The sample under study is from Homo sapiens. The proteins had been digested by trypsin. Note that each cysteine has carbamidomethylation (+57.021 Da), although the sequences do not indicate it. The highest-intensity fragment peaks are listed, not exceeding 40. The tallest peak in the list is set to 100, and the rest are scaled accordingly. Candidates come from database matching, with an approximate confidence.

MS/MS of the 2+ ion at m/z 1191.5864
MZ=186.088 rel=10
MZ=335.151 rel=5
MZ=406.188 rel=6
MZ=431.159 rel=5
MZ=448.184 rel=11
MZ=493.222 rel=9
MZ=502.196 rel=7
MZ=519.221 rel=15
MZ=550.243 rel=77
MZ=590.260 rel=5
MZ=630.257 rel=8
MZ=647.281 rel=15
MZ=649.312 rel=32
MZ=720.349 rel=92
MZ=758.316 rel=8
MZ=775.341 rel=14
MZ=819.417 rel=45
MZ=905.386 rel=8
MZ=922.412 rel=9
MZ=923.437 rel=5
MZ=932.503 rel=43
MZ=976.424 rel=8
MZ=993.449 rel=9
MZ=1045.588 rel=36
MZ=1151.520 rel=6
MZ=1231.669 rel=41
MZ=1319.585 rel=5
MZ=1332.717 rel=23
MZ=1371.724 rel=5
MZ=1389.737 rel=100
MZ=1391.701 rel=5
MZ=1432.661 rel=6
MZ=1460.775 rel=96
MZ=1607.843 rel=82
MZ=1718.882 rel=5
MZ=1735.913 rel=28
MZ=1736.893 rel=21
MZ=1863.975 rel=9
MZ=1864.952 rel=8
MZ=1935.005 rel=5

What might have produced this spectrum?
ANFDAQQFAGTWLLVAVGSACR
Estimated confidence: firm
Also possible: none in contention

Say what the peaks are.
* 186.088 = b2+
* 335.151 = y2+
* 406.188 = y3+
* 431.159 = b4-NH3+
* 448.184 = b4+
* 493.222 = y4+
* 502.196 = b5-NH3+
* 519.221 = b5+
* 550.243 = y5+
* 630.257 = b6-NH3+
* 647.281 = b6+
* 649.312 = y6+
* 720.349 = y7+
* 758.316 = b7-NH3+
* 775.341 = b7+
* 819.417 = y8+
* 905.386 = b8-NH3+
* 922.412 = b8+
* 932.503 = y9+
* 976.424 = b9-NH3+
* 993.449 = b9+
* 1045.588 = y10+
* 1151.520 = b11+
* 1231.669 = y11+
* 1319.585 = b12-H2O+
* 1332.717 = y12+
* 1371.724 = y13-H2O+
* 1389.737 = y13+
* 1432.661 = b13-H2O+
* 1460.775 = y14+
* 1607.843 = y15+
* 1718.882 = y16-NH3+
* 1735.913 = y16+
* 1863.975 = y17+
* 1935.005 = y18+

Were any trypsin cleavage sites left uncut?
There are none.